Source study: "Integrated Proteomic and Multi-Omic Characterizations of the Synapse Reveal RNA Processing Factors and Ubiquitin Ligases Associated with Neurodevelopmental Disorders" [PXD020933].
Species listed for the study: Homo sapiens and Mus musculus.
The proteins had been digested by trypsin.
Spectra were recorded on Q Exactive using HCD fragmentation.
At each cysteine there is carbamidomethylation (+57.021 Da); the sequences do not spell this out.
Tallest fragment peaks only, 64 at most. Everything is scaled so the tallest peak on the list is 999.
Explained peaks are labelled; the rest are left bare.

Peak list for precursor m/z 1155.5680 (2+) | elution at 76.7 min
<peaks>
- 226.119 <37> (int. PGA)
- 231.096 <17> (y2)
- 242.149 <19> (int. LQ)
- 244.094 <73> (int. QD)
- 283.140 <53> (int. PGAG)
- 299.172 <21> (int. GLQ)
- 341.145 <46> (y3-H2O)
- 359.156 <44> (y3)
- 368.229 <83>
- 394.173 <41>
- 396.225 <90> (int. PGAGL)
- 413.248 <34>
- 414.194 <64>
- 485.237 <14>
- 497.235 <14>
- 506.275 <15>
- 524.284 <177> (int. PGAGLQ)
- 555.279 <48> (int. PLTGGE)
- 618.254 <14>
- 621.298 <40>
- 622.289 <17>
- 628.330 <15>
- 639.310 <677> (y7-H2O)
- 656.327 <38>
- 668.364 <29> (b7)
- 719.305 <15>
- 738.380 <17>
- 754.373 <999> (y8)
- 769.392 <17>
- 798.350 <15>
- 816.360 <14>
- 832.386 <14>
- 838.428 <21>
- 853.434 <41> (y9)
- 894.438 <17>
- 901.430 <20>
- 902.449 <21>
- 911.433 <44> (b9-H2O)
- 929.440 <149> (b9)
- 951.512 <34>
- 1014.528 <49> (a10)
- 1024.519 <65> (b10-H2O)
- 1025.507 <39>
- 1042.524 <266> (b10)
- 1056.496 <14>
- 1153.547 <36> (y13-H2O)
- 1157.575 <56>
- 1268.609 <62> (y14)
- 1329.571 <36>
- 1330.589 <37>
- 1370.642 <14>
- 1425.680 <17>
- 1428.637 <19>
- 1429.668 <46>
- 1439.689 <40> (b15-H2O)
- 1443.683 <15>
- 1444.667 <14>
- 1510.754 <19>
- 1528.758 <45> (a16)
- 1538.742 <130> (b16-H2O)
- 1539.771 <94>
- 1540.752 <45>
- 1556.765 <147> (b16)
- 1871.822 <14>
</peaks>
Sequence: LPLTGGETCLPSGSSVPGAGLQDP
Probability correct: 90%
Precursor mass error: +0.2 ppm
Bonds covered: 7 of 23
Measured neutral mass: 2309.121 Da